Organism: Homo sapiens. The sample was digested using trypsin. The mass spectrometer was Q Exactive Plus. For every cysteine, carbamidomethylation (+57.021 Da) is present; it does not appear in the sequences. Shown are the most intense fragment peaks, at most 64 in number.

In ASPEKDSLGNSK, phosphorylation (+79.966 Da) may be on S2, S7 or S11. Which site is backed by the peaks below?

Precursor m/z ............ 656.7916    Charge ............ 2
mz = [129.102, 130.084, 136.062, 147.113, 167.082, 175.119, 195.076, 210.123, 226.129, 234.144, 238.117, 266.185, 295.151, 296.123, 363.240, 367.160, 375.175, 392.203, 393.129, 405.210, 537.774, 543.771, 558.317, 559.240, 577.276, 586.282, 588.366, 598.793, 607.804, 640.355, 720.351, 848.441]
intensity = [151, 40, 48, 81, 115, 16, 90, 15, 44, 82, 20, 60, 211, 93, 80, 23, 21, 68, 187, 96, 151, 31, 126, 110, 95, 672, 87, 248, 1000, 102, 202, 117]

Site assignment: S2 (AS[+79.9663]PEKDSLGNSK). For y_10++ at 537.774, y_7+ at 720.351 and y_8+ at 848.441, S2 gives a match and placement on S7 gives none. Fits S2, not S11: y_10++ at 537.774, y_7+ at 720.351 and y_8+ at 848.441.

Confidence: confident
Labelled peaks:
precursor-H3PO4++: 607.804
y_7+: 720.351
y_10++: 537.774
y_1-H2O+: 129.102
y_8+: 848.441
y_4+: 405.210
y_2+: 234.144
y_1+: 147.113
y_1-NH3+: 130.084
b_4-H3PO4+: 367.160
b_3-H3PO4+: 238.117